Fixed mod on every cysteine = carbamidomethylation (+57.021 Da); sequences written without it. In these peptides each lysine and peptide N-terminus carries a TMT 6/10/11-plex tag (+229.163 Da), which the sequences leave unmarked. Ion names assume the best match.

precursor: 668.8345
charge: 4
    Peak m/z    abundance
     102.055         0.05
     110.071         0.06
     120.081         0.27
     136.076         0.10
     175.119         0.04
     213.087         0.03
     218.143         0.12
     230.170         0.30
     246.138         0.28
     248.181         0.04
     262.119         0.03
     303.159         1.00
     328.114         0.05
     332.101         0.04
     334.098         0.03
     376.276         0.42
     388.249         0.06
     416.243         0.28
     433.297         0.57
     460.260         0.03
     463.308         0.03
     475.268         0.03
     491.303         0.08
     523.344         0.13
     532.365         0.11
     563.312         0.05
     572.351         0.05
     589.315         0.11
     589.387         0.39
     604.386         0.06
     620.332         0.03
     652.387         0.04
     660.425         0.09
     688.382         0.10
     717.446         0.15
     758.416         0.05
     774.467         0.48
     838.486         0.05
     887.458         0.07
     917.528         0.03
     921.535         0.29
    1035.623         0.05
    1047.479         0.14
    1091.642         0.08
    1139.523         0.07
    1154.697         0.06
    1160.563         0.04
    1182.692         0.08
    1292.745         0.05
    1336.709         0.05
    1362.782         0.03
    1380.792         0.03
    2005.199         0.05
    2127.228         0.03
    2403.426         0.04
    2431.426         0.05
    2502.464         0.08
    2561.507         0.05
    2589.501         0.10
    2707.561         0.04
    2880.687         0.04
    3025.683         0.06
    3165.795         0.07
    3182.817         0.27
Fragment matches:
Imm-E: 102.055
Imm-F: 120.081
tag ion: 230.170
y1+: 376.276
b3+: 475.268
y2+: 523.344
b4+: 589.315
y3+: 652.387
b5+: 688.382
b8+: 1047.479
y7+: 1139.523
b9+: 1160.563
ID: TSGNVEDDLIIFPDDCEFK (confident, 99%)
Mods: only the fixed ones | Calculated monoisotopic mass: 2671.3093 Da | Precursor mass error: -0.1 ppm | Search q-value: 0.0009 | Taxon: Homo sapiens | Observed mass: 2671.309 Da

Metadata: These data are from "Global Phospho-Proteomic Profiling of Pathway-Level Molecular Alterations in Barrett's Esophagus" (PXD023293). The specimen is from Homo sapiens. Experimental condition: material: esophageal biopsy; multiplexed: Barrett's esophagus, paired adjacent normal and non-Barrett's control biopsies. The peptides come from proteins digested with trypsin. Instrument for these spectra: Q Exactive HF-X. Fragment peaks have been charge-reduced to 1+ wherever their charge could be determined.